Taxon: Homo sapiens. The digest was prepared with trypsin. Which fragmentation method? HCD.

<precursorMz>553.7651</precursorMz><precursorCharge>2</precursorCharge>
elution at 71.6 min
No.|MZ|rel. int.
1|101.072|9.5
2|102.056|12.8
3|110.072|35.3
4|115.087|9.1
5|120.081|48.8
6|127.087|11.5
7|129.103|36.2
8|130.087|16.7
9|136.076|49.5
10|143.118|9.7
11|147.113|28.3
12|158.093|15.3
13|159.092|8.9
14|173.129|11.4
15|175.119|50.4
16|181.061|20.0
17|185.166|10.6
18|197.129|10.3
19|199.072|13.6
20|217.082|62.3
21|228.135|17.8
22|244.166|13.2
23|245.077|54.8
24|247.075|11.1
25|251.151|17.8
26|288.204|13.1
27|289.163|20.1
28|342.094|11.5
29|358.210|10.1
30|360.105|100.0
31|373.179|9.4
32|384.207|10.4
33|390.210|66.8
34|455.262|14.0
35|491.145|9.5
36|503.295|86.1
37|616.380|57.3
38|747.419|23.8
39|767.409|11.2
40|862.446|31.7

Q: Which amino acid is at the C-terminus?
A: It is arginine (R).

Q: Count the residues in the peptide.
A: 10 residues.

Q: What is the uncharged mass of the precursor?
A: The expression (m/z − 1.00728) × 2 evaluates to 1105.516 Da.

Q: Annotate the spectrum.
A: imm E at 102.056; y1-NH3 at 158.093; y1 at 175.119; a2 at 217.082; b2 at 245.077; int DM at 247.075; y3 at 289.163; b3-H2O at 342.094; b3 at 360.105; y4 at 390.210; b4 at 491.145; y5 at 503.295; y6 at 616.380; y7 at 747.419; y8 at 862.446

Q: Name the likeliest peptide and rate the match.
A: {"DEDMLITGGR": 0.99}

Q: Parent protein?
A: Xanthine dehydrogenase/oxidase (XDH, P47989), residues 831 to 840.